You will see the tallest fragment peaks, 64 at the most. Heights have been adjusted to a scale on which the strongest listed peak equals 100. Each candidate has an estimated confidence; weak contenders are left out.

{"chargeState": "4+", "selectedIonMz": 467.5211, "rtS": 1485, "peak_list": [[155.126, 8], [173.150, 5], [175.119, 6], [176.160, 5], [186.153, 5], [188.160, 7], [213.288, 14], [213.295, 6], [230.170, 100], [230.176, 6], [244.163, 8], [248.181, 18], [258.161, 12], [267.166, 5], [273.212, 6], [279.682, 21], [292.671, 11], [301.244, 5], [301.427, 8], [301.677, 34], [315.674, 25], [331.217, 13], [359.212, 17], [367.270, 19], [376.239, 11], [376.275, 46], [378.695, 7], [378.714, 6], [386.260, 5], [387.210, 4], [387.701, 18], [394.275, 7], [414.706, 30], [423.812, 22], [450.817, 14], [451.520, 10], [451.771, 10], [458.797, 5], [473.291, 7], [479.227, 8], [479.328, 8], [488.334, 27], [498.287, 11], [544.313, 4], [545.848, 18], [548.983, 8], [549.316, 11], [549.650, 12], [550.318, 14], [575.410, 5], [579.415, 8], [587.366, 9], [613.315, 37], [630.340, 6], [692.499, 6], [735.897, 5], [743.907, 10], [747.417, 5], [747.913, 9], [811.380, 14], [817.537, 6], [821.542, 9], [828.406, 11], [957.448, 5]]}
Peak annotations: y1 (376.275), y2^2+ (367.270), y3^2+ (423.812), y4^2+ (488.334), y5^2+ (545.848), b1 (359.212), b2^2+ (258.161), b3 (630.340), b3^2+ (315.674), y4-18^2+ (479.328), b2-17 (498.287), b3-17 (613.315), b5-64 (828.406), b6-64 (957.448), a1 (331.217), parent-64^4+ (451.520), intact tag (230.170), parent-64^4+ 13C (451.771)
Ranked matches:
1) (tmt)-ERDM(ox)DELK(tmt)K(tmt) 99%
Precursor error: +3.4 ppm | Matched intensity: 48% | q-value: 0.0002 | Residues the ladder does not order: none

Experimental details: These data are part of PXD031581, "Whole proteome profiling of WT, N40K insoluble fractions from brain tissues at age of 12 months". This one is from Mus musculus. Sample details: run type: fraction series; material: hippocampus; time: 12 months of age; extract: RIPA-insoluble fraction (8 M urea, 2% SDS); tmt mix: wild type and N40K transgenic; fraction: 35. Enzymatic digestion was performed using trypsin. Note that the data were acquired on Q Exactive HF with HCD fragmentation.